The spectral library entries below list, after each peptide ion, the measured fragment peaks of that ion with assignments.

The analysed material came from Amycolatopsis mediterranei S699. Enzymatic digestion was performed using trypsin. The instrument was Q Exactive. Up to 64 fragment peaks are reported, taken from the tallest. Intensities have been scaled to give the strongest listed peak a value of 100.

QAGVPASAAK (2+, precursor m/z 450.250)
70.065   16 (immonium P)
72.077   3
72.081   58 (immonium V)
74.060   8
84.045   12 (immonium Q-NH3)
84.081   11 (immonium K-NH3)
86.097   16
101.071   12 (a1)
102.055   3
115.087   3
120.081   3
129.066   2 (int(AG))
129.102   51 (y1-H2O)
130.086   10 (y1-NH3)
147.113   16 (y1)
154.098   12
155.081   14
169.097   3 (int(PA))
171.148   3
172.109   13 (a2)
173.092   3
175.118   7
182.092   10 (b2-H2O)
183.075   7 (b2-NH3)
185.092   2
197.128   3 (int(VP))
200.102   9 (b2)
201.122   3 (y2-NH3)
207.878   11
210.024   2
212.103   2
218.148   11 (y2)
239.113   6 (b3-H2O)
256.127   7 (int(PAS))
257.124   3 (b3)
265.351   2
272.658   20 (y6 2+)
288.150   2
289.186   6 (y3)
299.171   2
309.154   8
310.187   9
311.170   32
323.670   2
327.166   9 (int(PASA))
338.181   17 (b4-H2O)
352.670   2
370.204   2
376.218   12 (y4)
398.202   11 (int(PASAA))
416.212   2
441.245   38 (precursor-H2O 2+)
447.253   7 (y5)
510.241   2
526.297   2 (y6-H2O)
544.307   100 (y6)
574.760   6
575.285   7
593.306   2 (b7-H2O)
659.340   8
664.331   2
700.396   15 (y8)
735.374   2 (b9-H2O)
771.429   3 (y9)
Confidence in the match: near certain